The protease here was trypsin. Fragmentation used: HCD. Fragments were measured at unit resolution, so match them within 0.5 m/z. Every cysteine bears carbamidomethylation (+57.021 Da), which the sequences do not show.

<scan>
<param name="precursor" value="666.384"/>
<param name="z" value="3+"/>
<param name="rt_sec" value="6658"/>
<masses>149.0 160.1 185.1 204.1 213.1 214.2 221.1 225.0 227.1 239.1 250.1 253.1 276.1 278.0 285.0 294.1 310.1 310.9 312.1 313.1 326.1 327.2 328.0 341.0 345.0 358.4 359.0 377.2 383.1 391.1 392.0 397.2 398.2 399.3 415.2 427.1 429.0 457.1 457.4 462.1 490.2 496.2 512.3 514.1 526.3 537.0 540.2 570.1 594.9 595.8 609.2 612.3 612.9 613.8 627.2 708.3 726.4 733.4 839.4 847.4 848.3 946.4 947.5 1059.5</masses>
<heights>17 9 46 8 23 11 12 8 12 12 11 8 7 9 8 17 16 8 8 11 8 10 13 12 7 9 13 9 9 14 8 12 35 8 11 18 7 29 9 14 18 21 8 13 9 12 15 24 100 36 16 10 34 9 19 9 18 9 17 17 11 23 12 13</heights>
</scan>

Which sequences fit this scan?
VLSPETVLVLVNYIYFK 99%

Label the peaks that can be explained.
294.1 y2 | 457.1 y3 | 570.1 y4 | 733.4 y5 | 847.4 y6 | 946.4 y7 | 1059.5 y8 | 213.1 b2 | 397.2 b4 | 526.3 b5 | 627.2 b6 | 726.4 b7 | 839.4 b8 | 276.1 y2-H2O | 185.1 a2 | 848.3 y6 M+1 | 947.5 y7 M+1

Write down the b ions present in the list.
b2, b4, b5, b6, b7 and b8.